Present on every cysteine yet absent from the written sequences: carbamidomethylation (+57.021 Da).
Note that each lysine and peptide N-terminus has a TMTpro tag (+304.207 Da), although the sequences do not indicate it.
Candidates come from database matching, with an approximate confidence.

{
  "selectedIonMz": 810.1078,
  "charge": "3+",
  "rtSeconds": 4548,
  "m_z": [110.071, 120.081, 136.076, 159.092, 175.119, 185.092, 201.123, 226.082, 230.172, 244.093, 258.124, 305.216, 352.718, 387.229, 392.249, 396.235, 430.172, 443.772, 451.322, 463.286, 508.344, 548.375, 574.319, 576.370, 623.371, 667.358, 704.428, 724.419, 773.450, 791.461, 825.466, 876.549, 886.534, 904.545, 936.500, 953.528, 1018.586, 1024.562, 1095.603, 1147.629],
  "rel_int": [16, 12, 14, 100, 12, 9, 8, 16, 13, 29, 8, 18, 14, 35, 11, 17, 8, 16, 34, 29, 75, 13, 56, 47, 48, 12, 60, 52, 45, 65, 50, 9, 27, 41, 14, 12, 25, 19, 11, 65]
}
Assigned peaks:
159.092: immonium W
508.344: y2
1147.629: b8
791.461: b5
704.428: b4
724.419: y4
825.466: y5
623.371: y3
576.370: b3
773.450: b5-H2O
904.545: b6
451.322: y1
463.286: b2
244.093: int(NE)
886.534: b6-H2O
1018.586: b7
1024.562: y7
305.216: tag ion
226.082: int(NE-H2O)
936.500: y6-NH3
548.375: a3
953.528: y6
1095.603: y8
392.249: b1
876.549: a6
258.124: int(WA)
201.123: int(SI)
430.172: int(NEW)
Proposed peptide: SALQSINEWAAQTTDGK 0.99
Modified residues: only the fixed ones
Elemental formula: C93[13C]14H172N24[15N]4O35
Precursor error: +5.1 ppm
Explained intensity: 81%
Taxon: Homo sapiens

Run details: The biological source of the sample is Homo sapiens. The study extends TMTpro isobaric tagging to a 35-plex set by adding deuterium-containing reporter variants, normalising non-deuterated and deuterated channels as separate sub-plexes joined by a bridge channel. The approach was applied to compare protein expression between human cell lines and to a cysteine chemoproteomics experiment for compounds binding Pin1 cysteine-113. Conditions of this sample: material: cells. Enzymatic digestion was performed using trypsin. Fragmented by HCD.